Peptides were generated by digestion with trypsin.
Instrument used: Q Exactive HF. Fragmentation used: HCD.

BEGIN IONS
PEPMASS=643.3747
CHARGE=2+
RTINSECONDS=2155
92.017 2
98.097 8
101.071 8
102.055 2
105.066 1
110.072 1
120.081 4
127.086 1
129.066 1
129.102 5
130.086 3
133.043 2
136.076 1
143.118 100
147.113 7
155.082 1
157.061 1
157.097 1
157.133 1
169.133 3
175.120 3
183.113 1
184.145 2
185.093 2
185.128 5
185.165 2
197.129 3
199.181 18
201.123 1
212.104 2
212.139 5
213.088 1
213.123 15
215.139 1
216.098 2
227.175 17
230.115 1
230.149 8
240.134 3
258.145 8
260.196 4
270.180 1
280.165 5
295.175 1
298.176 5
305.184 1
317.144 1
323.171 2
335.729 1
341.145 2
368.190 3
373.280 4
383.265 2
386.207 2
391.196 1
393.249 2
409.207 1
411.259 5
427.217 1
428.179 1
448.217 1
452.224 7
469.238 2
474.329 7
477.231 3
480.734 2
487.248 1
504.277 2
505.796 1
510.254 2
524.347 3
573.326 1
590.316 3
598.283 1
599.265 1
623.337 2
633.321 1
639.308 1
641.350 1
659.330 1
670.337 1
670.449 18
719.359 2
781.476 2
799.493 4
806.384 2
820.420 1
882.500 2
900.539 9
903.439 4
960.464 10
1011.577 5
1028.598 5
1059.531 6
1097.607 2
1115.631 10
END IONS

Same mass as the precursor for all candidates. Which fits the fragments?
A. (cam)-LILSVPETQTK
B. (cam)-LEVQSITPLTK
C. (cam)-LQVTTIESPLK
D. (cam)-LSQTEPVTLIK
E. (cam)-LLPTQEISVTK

Best fit: D
The counts of b and y ions that match are 2 for A, 2 for B, 4 for C, 13 for D and 2 for E.

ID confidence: 85%
Peak identities:
- a1, 143.12
- y6, 670.45
- internal LI-CO, 199.18
- internal LI, 227.18
- y10, 1115.63
- y8, 900.54
- Imm-Q, 101.07
- a2, 230.15
- b2, 258.15
- y4, 474.33
- y1, 147.11
- internal PVTL, 411.26
- y9-NH3, 1011.58
- internal PVT-H2O, 280.17
- internal PVT, 298.18
- y9, 1028.60
- y1-H2O, 129.10
- y2, 260.20
- y7, 799.49
- y3, 373.28
- b2-H2O, 240.13
- y1-NH3, 130.09
- internal PV-CO, 169.13
- internal PVTLI, 524.35
- b3-H2O, 368.19
- internal PV, 197.13
- internal SQ, 216.10
- internal QT-H2O, 212.10
- b3, 386.21
- b4-H2O, 469.24
- Imm-E, 102.06
- y7-H2O, 781.48
- internal TL, 215.14
- y9-H2O++, 505.80
- y6++, 335.73
- b5-NH3, 599.27
- internal QT, 230.12
- internal VT-H2O, 183.11
- b4, 487.25
- internal VT, 201.12
- internal TEPV, 427.22
- internal SQT, 317.14
- b5-H2O, 598.28